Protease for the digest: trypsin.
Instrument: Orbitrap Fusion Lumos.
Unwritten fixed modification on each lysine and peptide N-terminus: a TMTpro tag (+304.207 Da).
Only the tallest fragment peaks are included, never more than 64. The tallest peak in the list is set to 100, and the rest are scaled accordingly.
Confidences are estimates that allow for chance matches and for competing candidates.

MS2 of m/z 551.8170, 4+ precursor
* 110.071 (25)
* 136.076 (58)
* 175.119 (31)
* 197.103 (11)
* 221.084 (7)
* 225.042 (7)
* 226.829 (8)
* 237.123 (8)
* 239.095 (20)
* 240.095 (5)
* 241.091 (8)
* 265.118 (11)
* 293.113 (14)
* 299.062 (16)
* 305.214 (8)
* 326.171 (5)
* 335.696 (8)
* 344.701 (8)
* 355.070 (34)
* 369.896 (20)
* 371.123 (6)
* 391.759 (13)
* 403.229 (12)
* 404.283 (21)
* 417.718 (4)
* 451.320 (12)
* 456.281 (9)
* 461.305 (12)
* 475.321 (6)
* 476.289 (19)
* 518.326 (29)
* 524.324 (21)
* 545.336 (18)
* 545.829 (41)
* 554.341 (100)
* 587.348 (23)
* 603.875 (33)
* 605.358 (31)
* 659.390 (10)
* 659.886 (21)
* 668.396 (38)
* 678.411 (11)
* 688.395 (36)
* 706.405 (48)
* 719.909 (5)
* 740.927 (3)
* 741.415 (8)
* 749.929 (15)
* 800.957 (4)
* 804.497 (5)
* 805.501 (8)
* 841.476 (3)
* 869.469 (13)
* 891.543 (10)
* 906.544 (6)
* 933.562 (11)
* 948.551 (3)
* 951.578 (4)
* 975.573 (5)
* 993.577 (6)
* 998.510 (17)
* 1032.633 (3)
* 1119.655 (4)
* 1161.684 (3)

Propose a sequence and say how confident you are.
VGGSTYQ(deam)VPVEVRPVRR (99%)

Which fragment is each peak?
136.076 = Y immonium, 175.119 = y1, 237.123 = int TY-CO, 265.118 = int TY, 293.113 = int YQ(deam), 305.214 = cleaved tag, 326.171 = int Q(deam)VP, 369.896 = y9³⁺, 391.759 = y6²⁺, 404.283 = b1, 456.281 = y7²⁺, 461.305 = b2, 518.326 = b3, 545.336 = y9-H2O²⁺, 545.829 = y9-NH3²⁺, 554.341 = y9²⁺, 587.348 = b4-H2O, 603.875 = y10²⁺, 605.358 = b4, 659.390 = y11-H2O²⁺, 659.886 = y11-NH3²⁺, 668.396 = y11²⁺, 678.411 = a5, 688.395 = b5-H2O, 706.405 = b5, 740.927 = y12-H2O²⁺, 741.415 = y12-NH3²⁺, 749.929 = y12²⁺, 841.476 = a6, 869.469 = b6, 998.510 = b7

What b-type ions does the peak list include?
b1, b2, b3, b4, b5, b6 and b7.

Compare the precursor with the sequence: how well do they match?
Expected m/z 551.8172; deviation -0.4 ppm.

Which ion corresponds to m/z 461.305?
The peak at m/z 461.305 belongs to b2, i.e. the first 2 residues (VG), charge 1+.